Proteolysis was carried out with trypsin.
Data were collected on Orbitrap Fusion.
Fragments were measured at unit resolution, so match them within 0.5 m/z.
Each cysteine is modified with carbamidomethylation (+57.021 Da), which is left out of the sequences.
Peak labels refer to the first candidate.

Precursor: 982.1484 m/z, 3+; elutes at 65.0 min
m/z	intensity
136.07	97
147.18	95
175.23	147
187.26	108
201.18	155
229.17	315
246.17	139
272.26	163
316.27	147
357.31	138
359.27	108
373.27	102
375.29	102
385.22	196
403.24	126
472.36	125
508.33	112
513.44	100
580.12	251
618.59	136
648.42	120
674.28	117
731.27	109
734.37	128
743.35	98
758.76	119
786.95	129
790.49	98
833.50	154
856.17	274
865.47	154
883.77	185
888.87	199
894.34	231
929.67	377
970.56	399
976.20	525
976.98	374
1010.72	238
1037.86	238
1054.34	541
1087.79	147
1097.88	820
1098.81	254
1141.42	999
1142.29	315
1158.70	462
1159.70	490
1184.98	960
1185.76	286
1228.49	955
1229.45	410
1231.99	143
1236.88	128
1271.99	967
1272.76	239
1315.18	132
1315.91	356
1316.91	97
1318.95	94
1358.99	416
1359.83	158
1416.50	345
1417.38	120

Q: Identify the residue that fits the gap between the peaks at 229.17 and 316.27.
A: Observed 87.10, residue mass 87.03, matched to serine (S).

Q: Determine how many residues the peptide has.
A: 28 residues.

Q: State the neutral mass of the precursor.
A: It is 2943.423 Da, since (m/z − 1.00728) × 3 gives that value.

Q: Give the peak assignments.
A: y1 = 147.18, y2 = 246.17, y3 = 375.29, y7 = 865.47, y18^2+ = 1010.72, y19^2+ = 1054.34, y20^2+ = 1097.88, y21^2+ = 1141.42, y22^2+ = 1184.98, y24^2+ = 1271.99, y25^2+ = 1315.18, y26^2+ = 1358.99, y27^2+ = 1416.50, b2 = 229.17, b3 = 316.27, b4 = 403.24, b16^2+ = 743.35, y3-H2O = 357.31, b4-H2O = 385.22, b5-H2O = 472.36, a2 = 201.18, y18^3+ or y11^2+ = 674.28, b16-H2O^2+ or b8-NH3 = 734.37, b13 or y23^2+ = 1228.49, precursor-H2O^3+ = 976.20, Y immonium = 136.07

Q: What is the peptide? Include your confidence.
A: IDSSSSSSSSDSTSLGIREPVYEVVEVK - 0.99